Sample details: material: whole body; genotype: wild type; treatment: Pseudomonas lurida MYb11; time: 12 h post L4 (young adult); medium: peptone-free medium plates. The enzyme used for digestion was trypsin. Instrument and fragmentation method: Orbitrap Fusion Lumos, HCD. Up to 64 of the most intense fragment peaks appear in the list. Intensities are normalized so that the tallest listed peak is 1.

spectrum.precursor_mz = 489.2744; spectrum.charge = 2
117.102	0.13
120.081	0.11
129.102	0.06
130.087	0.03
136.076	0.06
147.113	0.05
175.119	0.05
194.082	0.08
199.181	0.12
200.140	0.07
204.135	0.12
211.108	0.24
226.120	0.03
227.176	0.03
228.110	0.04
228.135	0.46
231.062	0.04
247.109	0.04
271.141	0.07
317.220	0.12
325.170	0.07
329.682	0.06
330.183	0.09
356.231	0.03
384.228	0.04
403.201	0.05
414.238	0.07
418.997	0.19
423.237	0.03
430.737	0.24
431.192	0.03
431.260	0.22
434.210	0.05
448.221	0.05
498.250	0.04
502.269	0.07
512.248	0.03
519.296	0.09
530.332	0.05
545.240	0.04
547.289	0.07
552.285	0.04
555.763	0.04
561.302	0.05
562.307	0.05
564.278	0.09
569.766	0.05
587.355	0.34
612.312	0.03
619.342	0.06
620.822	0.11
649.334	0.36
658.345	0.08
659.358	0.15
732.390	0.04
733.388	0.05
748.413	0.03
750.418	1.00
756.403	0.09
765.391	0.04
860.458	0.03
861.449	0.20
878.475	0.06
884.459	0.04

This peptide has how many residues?
Number of residues: 9.

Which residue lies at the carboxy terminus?
K = lysine.

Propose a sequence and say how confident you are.
VQYGVNLGK [firm]

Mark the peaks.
{"147.113": "y1", "204.135": "y2", "317.220": "y3", "431.260": "y4", "530.332": "y5", "587.355": "y6", "750.418": "y7", "878.475": "y8", "228.135": "b2", "448.221": "b4", "547.289": "b5", "129.102": "y1-H2O", "130.087": "y1-NH3", "414.238": "y4-NH3", "733.388": "y7-NH3", "861.449": "y8-NH3", "211.108": "b2-NH3", "431.192": "b4-NH3", "756.403": "b7-H2O", "200.140": "a2", "519.296": "a5", "271.141": "internal GVN", "384.228": "internal GVNL", "136.076": "Y immonium"}

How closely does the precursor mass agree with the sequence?
The theoretical value, m/z 489.2744, yields a relative error of +0.1 ppm.

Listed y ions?
y1, y2, y3, y4, y5, y6, y7 and y8.

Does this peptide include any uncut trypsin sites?
No site was missed.

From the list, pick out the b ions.
b2, b4 and b5.